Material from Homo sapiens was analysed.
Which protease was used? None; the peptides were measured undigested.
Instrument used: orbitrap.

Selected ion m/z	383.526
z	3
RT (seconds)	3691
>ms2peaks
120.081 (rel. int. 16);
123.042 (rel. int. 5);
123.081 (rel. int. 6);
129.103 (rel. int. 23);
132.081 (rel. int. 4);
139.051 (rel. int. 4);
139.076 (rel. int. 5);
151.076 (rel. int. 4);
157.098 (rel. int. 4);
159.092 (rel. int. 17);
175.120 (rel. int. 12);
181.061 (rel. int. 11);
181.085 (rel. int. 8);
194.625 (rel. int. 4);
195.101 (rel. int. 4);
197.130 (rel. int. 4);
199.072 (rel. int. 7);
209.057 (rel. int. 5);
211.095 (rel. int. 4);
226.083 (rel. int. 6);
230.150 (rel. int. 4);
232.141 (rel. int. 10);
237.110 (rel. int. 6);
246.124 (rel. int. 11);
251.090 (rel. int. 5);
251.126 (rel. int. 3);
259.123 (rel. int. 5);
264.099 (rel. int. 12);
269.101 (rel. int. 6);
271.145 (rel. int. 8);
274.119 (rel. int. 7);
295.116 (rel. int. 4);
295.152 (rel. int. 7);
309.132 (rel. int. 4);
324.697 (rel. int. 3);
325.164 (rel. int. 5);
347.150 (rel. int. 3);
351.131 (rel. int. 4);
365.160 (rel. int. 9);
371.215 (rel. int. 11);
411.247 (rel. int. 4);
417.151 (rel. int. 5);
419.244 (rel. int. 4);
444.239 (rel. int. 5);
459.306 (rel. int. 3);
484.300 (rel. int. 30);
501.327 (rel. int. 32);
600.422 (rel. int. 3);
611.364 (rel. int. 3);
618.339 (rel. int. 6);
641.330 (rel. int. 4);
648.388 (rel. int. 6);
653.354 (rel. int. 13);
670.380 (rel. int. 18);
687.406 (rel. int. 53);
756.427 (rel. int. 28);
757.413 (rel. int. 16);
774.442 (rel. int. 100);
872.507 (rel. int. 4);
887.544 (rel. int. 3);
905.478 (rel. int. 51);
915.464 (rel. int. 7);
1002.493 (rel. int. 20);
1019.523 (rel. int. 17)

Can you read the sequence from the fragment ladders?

The precursor at m/z 383.526, charge 3+, has a neutral mass of 1147.556 Da.

y series, read from the C-terminus, starting from water plus a proton (19.018):
y1 175.120: +156.102 = R
y2 232.141: +57.021 = G
y4 501.327: +269.186 = a mass that would fit L/I + R
y5 687.406: +186.079 = W
y6 774.442: +87.036 = S
y7 905.478: +131.036 = M
y8 1019.523: +114.045 = N
The last y ion falls 129.04 short of MH+, which corresponds to E

Result: ENMSW(269.186 Da)GR, incomplete where a mass is shown.

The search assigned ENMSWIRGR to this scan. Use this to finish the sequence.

- IR: calculated 269.185, observed 269.186
Peptide mass: 1147.556 Da (calculated).

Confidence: very strong, 99%
Explained peaks: {"159.092": "immonium W", "175.120": "y1", "194.625": "y3++", "226.083": "b2-H2O", "232.141": "y2", "246.124": "int SW-CO", "274.119": "int SW", "371.215": "y3-NH3", "444.239": "y7-H2O++", "484.300": "y4-NH3", "501.327": "y4", "670.380": "y5-NH3", "687.406": "y5", "756.427": "y6-H2O", "757.413": "y6-NH3", "774.442": "y6", "905.478": "y7", "1002.493": "y8-NH3", "1019.523": "y8"}